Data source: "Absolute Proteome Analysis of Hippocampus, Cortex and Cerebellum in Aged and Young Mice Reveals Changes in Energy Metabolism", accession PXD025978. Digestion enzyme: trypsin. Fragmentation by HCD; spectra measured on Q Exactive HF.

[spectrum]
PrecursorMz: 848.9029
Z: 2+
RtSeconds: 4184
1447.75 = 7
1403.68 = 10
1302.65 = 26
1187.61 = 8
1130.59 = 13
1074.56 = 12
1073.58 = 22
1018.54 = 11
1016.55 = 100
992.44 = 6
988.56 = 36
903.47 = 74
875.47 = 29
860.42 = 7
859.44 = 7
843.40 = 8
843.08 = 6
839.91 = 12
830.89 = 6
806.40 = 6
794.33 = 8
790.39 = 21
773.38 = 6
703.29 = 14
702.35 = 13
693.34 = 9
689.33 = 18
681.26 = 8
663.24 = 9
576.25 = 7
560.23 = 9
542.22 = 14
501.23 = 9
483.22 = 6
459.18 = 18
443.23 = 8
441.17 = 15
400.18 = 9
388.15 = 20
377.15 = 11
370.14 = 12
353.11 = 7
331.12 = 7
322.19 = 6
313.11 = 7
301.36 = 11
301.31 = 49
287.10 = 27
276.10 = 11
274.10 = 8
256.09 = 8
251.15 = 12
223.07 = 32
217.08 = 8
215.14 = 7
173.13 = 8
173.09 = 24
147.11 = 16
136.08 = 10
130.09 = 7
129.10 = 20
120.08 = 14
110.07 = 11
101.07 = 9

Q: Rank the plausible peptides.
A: ATSRGCITIIGGGDTATC, high

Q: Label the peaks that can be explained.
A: 223.07 (y2), 681.26 (y8), 794.33 (y9), 173.09 (b2), 576.25 (b6), 689.33 (b7), 790.39 (b8), 903.47 (b9), 1016.55 (b10), 1073.58 (b11), 1130.59 (b12), 1187.61 (b13), 1302.65 (b14), 1403.68 (b15), 702.35 (b15 2+), 276.10 (y3-H2O), 377.15 (y4-H2O), 663.24 (y8-H2O), 443.23 (b9-H2O 2+), 693.34 (b15-H2O 2+), 875.47 (a9), 988.56 (a10), 839.91 (parent-H2O 2+), 215.14 (int(IT)), 217.08 (int(DT)), 256.09 (int(GDT-H2O)), 274.10 (int(GDT)), 287.10 (int(GGGD)), 331.12 (int(GGDT))

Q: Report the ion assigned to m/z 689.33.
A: Ion: b7. m/z: 689.33. Corresponds to the first 7 residues (ATSRGCI), charge 1+.

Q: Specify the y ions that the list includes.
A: y2, y8 and y9.

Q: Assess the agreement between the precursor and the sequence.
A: Since the calculated m/z is 848.9033, the error works out to -0.4 ppm.